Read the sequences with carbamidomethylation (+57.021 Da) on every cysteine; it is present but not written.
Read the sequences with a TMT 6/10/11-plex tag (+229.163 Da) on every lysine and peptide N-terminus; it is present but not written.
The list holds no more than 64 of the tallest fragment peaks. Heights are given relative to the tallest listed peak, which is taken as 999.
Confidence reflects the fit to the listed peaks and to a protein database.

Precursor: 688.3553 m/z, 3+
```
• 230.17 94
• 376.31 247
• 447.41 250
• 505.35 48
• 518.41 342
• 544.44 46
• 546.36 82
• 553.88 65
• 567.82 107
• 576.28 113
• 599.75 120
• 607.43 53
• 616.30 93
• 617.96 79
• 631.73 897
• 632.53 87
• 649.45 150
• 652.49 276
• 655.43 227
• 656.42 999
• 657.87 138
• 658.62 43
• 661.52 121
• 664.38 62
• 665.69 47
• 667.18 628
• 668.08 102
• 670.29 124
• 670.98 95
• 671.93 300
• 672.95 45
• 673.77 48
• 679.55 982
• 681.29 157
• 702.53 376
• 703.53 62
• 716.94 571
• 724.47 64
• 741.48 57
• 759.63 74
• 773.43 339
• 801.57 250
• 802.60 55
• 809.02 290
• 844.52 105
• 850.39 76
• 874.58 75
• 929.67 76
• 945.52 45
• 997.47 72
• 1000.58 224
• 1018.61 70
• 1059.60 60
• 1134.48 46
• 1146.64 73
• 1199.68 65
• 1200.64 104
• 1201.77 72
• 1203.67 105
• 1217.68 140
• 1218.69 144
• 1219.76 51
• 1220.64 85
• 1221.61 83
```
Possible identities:
1. ACMEEM(ox)HQVAIAAK - confident, 98%
Modifications: oxidation on M6 | Chemical formula: C81[13C]8H149N21[15N]2O26S3 | Calculated mass: 2062.0415 Da | Precursor error: +1.2 ppm | Explained intensity: 42% | Backbone bonds with an ion: 10 of 13 | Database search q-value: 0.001 | Source protein: Nuclear pore complex protein Nup85 (NUP85, Q9BW27) | Position in protein: 111-124 | Order not shown by the fragments: A1-E4
Peak assignments: 376.31 y1, 447.41 y2, 518.41 y3, 567.82 b7++, 607.43 y9++, 631.73 b8++, 671.93 y10++, 681.29 b9++, 702.53 y5, 703.53 y5 iso1, 716.94 b10++, 773.43 b11++, 801.57 y6, 802.60 y6 iso1, 809.02 b12++, 844.52 b13++, 850.39 b5, 929.67 y7, 997.47 b6, 1134.48 b7

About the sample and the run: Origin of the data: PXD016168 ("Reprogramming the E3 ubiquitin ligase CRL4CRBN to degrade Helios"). Organism of origin: Homo sapiens. Sample details: run type: fraction series; strain: Jurkat; material: cells; health: T-cell acute lymphoblastic leukemia cell line; time: 4 hours; tmt channels: vehicle (DMSO) x3, ALV1 1 µM, ALV2 1 µM; fraction: 22. Cleaved with trypsin. For these measurements the instrument was Orbitrap Fusion Lumos and fragmentation was done by CID. Low-resolution MS/MS; allow 0.5 m/z on fragment masses.